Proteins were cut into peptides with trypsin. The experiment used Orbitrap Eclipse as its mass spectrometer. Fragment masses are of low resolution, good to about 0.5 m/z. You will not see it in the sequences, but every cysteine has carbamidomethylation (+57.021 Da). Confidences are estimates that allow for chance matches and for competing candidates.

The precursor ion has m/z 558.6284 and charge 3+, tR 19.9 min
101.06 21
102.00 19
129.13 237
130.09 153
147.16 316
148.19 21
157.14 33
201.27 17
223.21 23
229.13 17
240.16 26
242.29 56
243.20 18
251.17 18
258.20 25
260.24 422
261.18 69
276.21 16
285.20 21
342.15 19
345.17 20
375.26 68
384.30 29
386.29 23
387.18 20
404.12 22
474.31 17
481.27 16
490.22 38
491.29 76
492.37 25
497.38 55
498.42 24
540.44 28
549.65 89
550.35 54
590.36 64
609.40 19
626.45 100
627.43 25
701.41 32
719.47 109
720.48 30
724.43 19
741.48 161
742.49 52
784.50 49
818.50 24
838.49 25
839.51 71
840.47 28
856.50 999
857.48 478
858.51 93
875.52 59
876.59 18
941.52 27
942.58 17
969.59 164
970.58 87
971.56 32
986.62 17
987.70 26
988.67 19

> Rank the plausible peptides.
EKQLQATGVEVSQEK
Confidence: very high, 99%

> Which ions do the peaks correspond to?
y1-H2O	129.13
y1	147.16
b2-H2O	240.16
y2	276.21
y4	491.29
y4 M+1	492.37
y5	590.36
y6-H2O	701.41
y6	719.47
y6 M+1	720.48
y7	818.50
b8-H2O	838.49
b8-NH3	839.51
b8-NH3 M+1	840.47
b8	856.50
b8 M+1	857.48
y8	875.52
y8 M+1	876.59

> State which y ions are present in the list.
y1, y2, y4, y5, y6, y7 and y8.

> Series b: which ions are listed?
b8.

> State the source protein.
Uncharacterized protein (TGME49_225020, S8G5Q1), residues 636 to 650.

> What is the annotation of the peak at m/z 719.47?
mz=719.47; ion=y6; description=the last 6 residues (EVSQEK), charge 1+